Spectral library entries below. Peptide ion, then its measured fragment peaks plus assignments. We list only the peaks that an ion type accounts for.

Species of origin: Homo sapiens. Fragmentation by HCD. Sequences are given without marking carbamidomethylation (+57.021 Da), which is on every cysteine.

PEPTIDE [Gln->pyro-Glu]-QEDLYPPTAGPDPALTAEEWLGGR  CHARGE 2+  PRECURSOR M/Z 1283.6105
181.097	1	PT-H2O internal
195.112	4	PP internal
199.107	2	PT internal
213.087	2	a2
232.140	3	y2
241.081	2	b2
252.134	5	PTA-H2O internal
270.108	2	GPD internal
270.144	2	PTA internal
278.149	6	PPT-H2O internal
289.161	12	y3
296.160	17	PPT internal
327.165	2	PTAG internal
341.145	2	AGPD internal
356.108	12	b3
367.197	20	PPTA internal
402.245	5	y4
424.219	10	PPTAG internal
441.197	18	a4
469.192	16	b4
539.243	5	PTAGPD internal
588.324	10	y5
632.252	2	b5
650.338	2	y12++
717.366	8	y6
820.411	1	y16++
846.408	3	y7
917.452	8	y8
919.455	10	y18++
958.976	4	y19-H2O++
967.981	100	y19++
1018.494	13	y9
1131.573	6	y10
1202.610	2	y11
1281.651	2	y12-H2O
1299.666	92	y12
1414.690	2	y13
1511.744	14	y14
1568.767	30	y15
1639.806	11	y16
1740.850	4	y17
1837.904	7	y18
1917.944	2	y19-NH3
1934.963	21	y19
Estimated confidence: near certain

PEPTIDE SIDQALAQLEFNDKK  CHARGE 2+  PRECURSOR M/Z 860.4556
120.081	5	imm. F
129.103	14	y1-H2O
147.114	7	y1
173.129	81	a2
200.104	6	QA internal
201.124	39	b2
244.094	49	DQ internal
275.209	27	y2
313.190	8	QAL internal
315.132	46	DQA internal
316.155	7	b3
497.237	37	b5-H2O
498.228	27	b5-NH3
504.281	16	y4
515.249	41	b5
610.315	12	b6-H2O
628.333	8	b6
651.352	48	y5
694.368	27	y12-NH3++
760.389	15	y13++
780.392	31	y6
851.937	10	parent-NH3++
893.467	47	y7
1003.514	14	y8-H2O
1004.502	12	y8-NH3
1021.543	30	y8
1092.571	100	y9
1205.658	54	y10
1276.699	36	y11
Estimated confidence: near certain